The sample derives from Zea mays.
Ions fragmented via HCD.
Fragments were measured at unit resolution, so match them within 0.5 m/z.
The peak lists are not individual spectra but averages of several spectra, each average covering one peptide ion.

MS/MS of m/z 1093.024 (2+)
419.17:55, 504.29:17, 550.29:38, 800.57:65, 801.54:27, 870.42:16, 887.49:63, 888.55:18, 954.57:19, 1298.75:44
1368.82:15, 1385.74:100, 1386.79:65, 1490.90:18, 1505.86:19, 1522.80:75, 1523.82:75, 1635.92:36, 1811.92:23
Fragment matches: 954.57 y9, 1298.75 y13, 1385.74 y14 +S, 1522.80 y15 +H, 1635.92 y16 +I, 550.29 b5, 800.57 b7 +IH, 887.49 b8 +S, 1368.82 y14-17, 1505.86 y15-17, 419.17 b4-18, 870.42 b8-17, 801.54 b7 isotope, 888.55 b8 isotope, 1386.79 y14 isotope, 1523.82 y15 isotope
Candidate: GYESIIHSIGSSYLSTDGNGK, probability 90%
Mods: none
Chemical formula: C94H145N25O35
Share of listed intensity explained: 93%
Order not shown by the fragments: G1-I5, I9-S12, Y13-K21